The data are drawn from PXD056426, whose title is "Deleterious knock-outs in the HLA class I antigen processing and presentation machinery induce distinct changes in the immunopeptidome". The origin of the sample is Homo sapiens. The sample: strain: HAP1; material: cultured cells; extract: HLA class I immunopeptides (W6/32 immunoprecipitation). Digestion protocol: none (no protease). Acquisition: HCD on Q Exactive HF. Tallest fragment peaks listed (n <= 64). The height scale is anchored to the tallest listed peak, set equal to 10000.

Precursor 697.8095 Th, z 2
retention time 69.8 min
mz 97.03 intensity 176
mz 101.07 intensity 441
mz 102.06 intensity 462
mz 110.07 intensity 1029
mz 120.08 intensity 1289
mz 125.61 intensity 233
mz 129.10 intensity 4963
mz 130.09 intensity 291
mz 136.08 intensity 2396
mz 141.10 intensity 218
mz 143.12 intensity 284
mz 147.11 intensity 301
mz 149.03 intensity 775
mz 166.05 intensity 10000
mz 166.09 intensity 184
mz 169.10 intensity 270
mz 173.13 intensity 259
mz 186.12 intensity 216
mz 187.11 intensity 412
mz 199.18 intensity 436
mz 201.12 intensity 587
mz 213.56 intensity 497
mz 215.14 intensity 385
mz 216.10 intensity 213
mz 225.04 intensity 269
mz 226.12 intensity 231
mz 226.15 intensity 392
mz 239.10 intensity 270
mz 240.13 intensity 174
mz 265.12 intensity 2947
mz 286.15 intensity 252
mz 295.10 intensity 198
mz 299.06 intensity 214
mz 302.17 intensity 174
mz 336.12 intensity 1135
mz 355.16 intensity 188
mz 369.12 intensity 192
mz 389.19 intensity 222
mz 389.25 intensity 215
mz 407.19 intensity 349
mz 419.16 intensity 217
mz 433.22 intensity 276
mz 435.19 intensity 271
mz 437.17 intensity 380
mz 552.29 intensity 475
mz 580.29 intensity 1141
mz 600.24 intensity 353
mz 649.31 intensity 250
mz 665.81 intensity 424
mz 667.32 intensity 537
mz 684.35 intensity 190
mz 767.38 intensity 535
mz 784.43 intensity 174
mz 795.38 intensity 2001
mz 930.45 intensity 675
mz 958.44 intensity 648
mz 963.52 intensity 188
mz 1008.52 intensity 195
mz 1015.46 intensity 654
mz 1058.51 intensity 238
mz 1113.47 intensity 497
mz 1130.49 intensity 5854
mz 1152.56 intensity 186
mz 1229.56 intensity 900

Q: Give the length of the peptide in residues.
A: Number of residues: 11.

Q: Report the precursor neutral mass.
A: The calculation (m/z − 1.00728) × 2 returns 1393.604 Da.

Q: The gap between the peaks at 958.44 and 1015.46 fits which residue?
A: It works out to 57.02, which fits glycine (G) (residue mass 57.02).

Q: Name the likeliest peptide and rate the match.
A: REFFSQYGDVM(ox) - 99%

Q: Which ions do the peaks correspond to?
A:
- y1, 166.05
- y2, 265.12
- y4, 437.17
- y5, 600.24
- b2, 286.15
- b3, 433.22
- b4, 580.29
- b5, 667.32
- b6, 795.38
- b7, 958.44
- b8, 1015.46
- b9, 1130.49
- b10, 1229.56
- y2-CH4SO, 201.12
- y4-H2O, 419.16
- b5-H2O, 649.31
- b6-H2O++, 389.19
- b9-NH3, 1113.47
- a4, 552.29
- a6, 767.38
- a7, 930.45
- parent-CH4SO++, 665.81
- int(SQ), 216.10
- int(YGD), 336.12
- int(YGDV), 435.19
- Q immonium, 101.07
- E immonium, 102.06
- F immonium, 120.08
- Y immonium, 136.08

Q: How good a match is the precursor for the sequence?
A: Using the theoretical m/z of 697.8059, one obtains an error of +5.2 ppm.

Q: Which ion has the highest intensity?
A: Assignment for m/z 166.05: y1, i.e. the last residue (M), charge 1+.